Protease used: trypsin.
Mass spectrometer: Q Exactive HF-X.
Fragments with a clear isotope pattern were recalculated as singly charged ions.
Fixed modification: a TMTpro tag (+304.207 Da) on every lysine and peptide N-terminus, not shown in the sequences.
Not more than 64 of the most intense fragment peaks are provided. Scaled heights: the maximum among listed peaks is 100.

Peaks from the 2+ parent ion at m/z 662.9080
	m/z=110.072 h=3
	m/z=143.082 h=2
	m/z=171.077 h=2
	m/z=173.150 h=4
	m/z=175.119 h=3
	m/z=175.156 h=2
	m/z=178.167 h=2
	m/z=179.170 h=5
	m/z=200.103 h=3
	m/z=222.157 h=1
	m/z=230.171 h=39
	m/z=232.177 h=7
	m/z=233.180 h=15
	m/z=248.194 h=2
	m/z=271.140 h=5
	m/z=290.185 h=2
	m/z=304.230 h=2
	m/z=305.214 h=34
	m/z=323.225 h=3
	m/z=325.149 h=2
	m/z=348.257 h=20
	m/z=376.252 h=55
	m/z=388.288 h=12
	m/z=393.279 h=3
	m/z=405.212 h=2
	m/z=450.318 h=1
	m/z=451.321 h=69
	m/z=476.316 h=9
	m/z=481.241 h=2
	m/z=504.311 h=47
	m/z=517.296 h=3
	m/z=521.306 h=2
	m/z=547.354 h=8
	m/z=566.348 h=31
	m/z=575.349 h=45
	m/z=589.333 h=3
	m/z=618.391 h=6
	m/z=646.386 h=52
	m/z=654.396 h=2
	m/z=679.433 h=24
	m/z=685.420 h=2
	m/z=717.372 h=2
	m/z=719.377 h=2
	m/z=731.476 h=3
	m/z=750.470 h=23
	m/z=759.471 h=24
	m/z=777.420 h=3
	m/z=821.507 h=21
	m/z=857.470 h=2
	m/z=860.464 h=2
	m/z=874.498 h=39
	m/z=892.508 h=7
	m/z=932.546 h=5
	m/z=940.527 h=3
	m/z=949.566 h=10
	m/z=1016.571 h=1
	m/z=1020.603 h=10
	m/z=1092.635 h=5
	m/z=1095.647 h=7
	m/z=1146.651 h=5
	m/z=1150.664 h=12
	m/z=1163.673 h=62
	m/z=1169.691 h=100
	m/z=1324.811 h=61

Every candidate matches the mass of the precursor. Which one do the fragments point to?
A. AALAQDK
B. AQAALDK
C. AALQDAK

Option: B; peptide: AQAALDK. Tally of matched b and y ions: 6 for A, 12 for B and 4 for C.

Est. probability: 0.99
Annotation: y1 = 451.32, y2 = 566.35, y3 = 679.43, y4 = 750.47, y5 = 821.51, y6 = 949.57, b1 = 376.25, b2 = 504.31, b3 = 575.35, b4 = 646.39, b5 = 759.47, b6 = 874.50, y6-NH3 = 932.55, b6-NH3 = 857.47, a1 = 348.26, a2 = 476.32, a3 = 547.35, a4 = 618.39, a5 = 731.48, precursor-NH3++ = 654.40, precursor = 1324.81, int(AA) = 143.08, int(QA) = 200.10, int(QAA) = 271.14, intact tag = 305.21